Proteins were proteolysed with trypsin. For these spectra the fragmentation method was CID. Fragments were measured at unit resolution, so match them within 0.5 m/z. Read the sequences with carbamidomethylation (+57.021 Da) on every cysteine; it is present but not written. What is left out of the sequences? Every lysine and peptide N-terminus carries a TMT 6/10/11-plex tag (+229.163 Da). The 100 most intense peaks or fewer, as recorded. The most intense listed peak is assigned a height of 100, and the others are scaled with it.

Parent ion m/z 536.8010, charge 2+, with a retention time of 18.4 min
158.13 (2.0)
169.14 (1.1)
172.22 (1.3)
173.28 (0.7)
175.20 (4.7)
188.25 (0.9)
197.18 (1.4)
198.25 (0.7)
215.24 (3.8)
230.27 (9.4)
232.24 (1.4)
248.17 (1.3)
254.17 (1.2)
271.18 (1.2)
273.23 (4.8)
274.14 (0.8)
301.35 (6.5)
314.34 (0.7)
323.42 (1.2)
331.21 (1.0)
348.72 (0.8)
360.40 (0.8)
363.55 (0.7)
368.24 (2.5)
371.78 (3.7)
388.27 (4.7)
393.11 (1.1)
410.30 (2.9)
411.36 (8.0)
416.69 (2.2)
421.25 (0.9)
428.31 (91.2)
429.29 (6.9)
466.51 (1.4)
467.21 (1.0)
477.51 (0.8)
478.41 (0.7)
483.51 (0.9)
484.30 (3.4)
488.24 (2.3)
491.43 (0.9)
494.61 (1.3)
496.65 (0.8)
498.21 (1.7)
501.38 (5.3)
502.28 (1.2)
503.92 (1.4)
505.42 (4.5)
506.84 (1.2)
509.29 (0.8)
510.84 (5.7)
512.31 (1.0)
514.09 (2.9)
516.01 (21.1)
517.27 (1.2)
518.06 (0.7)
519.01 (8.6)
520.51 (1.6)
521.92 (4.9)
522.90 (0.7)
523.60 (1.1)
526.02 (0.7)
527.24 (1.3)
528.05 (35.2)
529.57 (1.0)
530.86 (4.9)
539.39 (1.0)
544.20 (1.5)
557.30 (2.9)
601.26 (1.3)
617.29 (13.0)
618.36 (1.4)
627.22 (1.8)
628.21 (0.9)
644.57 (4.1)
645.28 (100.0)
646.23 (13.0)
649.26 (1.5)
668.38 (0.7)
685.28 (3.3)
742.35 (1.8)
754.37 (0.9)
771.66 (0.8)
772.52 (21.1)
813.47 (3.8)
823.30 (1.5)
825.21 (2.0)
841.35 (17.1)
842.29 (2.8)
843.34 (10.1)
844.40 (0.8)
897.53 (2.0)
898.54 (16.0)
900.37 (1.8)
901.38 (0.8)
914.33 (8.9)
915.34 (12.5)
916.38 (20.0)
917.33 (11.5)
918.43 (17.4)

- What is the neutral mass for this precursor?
  1071.587 Da; that is (m/z − 1.00728) times 2.

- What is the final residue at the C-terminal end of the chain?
  Residue: arginine (R).

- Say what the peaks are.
  175.20 → y1
273.23 → a1
301.35 → b1
388.27 → b2
410.30 → y4-H2O
411.36 → y4-NH3
428.31 → y4
429.29 → y4 M+1
488.24 → a3
528.05 → parent-H2O 2+
557.30 → y5
617.29 → a4
645.28 → b4
646.23 → b4 M+1
685.28 → y6
772.52 → y7
813.47 → a6
841.35 → b6
842.29 → b6 M+1
898.54 → b7

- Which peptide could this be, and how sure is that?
  ASQEPVGR 0.99

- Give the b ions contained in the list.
  b1, b2, b4, b6 and b7.

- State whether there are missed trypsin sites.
  None were missed.